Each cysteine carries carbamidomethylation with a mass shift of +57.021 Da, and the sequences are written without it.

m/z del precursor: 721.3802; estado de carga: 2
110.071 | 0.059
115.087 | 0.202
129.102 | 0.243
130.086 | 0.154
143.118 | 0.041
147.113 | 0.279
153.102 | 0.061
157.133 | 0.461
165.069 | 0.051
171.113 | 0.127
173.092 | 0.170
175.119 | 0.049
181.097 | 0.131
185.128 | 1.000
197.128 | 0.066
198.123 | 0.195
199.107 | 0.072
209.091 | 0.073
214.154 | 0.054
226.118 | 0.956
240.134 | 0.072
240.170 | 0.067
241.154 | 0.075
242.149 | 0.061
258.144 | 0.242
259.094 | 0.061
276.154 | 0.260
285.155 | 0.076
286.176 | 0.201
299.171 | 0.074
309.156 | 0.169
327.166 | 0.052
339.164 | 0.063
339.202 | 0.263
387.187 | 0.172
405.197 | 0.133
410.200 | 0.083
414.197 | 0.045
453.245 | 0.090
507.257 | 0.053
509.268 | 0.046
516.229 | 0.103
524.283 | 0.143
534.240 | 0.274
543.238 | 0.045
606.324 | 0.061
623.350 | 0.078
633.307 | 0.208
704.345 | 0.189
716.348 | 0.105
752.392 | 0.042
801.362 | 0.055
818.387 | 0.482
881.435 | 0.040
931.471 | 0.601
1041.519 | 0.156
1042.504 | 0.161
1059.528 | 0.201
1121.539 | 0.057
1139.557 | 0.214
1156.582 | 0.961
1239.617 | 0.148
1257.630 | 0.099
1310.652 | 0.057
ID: LATPQINAVEEEK, very high
PTMs: none | Error: -0.1 ppm | Backbone bonds with an ion: 11 of 12 | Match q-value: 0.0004 | Order not shown by the fragments: L1-A2
Peak labels: y1 = 147.11 | y2 = 276.15 | y3 = 405.20 | y4 = 534.24 | y5 = 633.31 | y6 = 704.35 | y7 = 818.39 | y8 = 931.47 | y9 = 1059.53 | y10 = 1156.58 | y11 = 1257.63 | b2 = 185.13 | b3 = 286.18 | y1-H2O = 129.10 | y1-NH3 = 130.09 | y2-H2O = 258.14 | y3-H2O = 387.19 | y4-H2O = 516.23 | y7-NH3 = 801.36 | y9-H2O = 1041.52 | y9-NH3 = 1042.50 | y10-NH3 = 1139.56 | y11-H2O = 1239.62 | y12-H2O = 1310.65 | a2 = 157.13 | int(AV-CO) = 143.12 | int(AV) = 171.11 | int(AT) = 173.09 | int(TP-H2O) = 181.10 | int(PQ-CO) = 198.12 | int(TP) = 199.11 | int(QI-CO) = 214.15 | int(PQ) = 226.12 | int(QI) = 242.15 | int(EE) = 259.09 | int(NAV) = 285.16 | int(INA) = 299.17 | int(TPQ-H2O) = 309.16 | int(TPQ) = 327.17 | int(PQI) = 339.20 | int(NAVE) = 414.20 | int(PQIN) = 453.25 | int(PQINA) = 524.28 | int(PQINAV) = 623.35

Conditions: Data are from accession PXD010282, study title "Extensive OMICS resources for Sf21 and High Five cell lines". The study's record names Spodoptera frugiperda and Trichoplusia ni. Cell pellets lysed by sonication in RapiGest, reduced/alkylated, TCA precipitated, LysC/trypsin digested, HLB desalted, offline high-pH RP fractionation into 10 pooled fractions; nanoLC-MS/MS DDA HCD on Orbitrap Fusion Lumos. Sample conditions: strain: Sf21; material: cells; extract: tryptic peptides, high pH reversed-phase prefractionated; method: MaxQuant Andromeda peak list, HCD FTMS. Protein cleavage by trypsin. The peak lists were processed by MaxQuant, which moves fragments of known charge to their 1+ m/z.